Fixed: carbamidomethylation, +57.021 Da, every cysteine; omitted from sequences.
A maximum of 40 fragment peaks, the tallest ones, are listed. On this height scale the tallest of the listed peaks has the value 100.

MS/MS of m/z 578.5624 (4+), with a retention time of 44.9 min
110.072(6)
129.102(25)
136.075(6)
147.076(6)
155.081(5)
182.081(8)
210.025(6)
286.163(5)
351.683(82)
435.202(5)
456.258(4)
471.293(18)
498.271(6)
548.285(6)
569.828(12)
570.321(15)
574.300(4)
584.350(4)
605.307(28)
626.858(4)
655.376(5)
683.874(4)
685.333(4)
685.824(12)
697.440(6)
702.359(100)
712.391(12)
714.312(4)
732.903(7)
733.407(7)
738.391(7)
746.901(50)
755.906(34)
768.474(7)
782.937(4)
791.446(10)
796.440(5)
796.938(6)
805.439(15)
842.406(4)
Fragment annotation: 435.202 = y3; 548.285 = y4; 605.307 = y5; 702.359 = y6; 351.683 = y6++; 584.350 = b5; 697.440 = b6; 768.474 = b7; 626.858 = b13++; 655.376 = b14++; 683.874 = b15++; 456.258 = b15+++; 712.391 = b16++; 755.906 = b17++; 805.439 = b18++; 685.333 = y6-NH3; 746.901 = b17-H2O++; 796.440 = b18-H2O++; 574.300 = precursor-NH3++++; 155.081 = internal PG; 796.938 = b18-H2O++ iso1
Best candidate: KRGEIIAKQGGGGGGGSVPGIERM [confident, 99%]
Formula: C96H167N33O31S
Calculated mass: 2310.2226 Da
Precursor error: -0.9 ppm
Intensity explained: 70%
Bonds covered: 12 of 23
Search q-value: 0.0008
Protein match: Heterogeneous nuclear ribonucleoprotein M (HNRNPM, P52272)
Position in protein: 381-404
Organism: Homo sapiens
Precursor neutral mass: 2310.220 Da
Order not fixed by the main ion series: K1-I5, K8-G13, E22-M24

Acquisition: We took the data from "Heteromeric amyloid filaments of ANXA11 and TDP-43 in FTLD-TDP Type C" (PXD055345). Organism of origin: Homo sapiens. The sample: material: prefrontal cortex, sarkosyl-insoluble filament extract; clinical group: FTLD-TDP type C; extract: sarkosyl-insoluble, chymotrypsin digest; fraction: 4. enzyme=chymotrypsin. Setup: Q Exactive Plus, HCD.